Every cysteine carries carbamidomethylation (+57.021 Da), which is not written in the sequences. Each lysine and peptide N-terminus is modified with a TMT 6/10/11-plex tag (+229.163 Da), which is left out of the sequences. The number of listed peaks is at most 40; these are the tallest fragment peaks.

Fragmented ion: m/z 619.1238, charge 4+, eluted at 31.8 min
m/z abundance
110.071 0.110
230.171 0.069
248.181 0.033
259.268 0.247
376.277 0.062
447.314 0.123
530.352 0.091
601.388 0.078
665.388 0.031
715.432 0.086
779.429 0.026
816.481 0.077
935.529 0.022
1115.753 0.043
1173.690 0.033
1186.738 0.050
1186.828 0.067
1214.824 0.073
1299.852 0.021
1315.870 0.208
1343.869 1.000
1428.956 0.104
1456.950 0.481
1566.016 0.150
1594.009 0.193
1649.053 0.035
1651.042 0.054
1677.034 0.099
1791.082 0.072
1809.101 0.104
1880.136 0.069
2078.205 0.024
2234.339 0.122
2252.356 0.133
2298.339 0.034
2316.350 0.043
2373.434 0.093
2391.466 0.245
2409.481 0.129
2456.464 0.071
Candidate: KKGNVEIHTNAM[Oxidation]AK (prob. 99%)
Mods: oxidation on M12
Molecular formula: C97[13C]16H193N25[15N]4O29S
Calculated mass: 2472.4658 Da
Mass error: +0.1 ppm
Backbone bonds with an ion: 10 of 13
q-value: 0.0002
Source protein: Dihydrolipoyl dehydrogenase (pdhD, P21880)
Precursor neutral mass: 2472.466 Da
Assigned peaks: 1343.869 (b6), 1456.950 (b7), 1315.870 (a6), 1594.009 (b8), 1566.016 (a8), 447.314 (y2), 110.071 (immonium H), 1428.956 (a7), 1809.101 (b10), 1677.034 (b9-H2O), 530.352 (y3-CH4SO), 715.432 (y5-CH4SO), 601.388 (y4-CH4SO), 816.481 (y6-CH4SO), 1214.824 (b5), 1791.082 (b10-H2O), 230.171 (cleaved tag), 1880.136 (b11), 1186.828 (a5), 376.277 (y1), 1115.753 (b4), 665.388 (y4), 779.429 (y5)

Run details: Taxonomy: Bacillus subtilis PY79. Conditions of this sample: strain: PY79; material: mature spores; extract: high pH reversed-phase peptide fraction; fraction: 7. The digestion used trypsin. The experiment used Orbitrap Fusion as its mass spectrometer.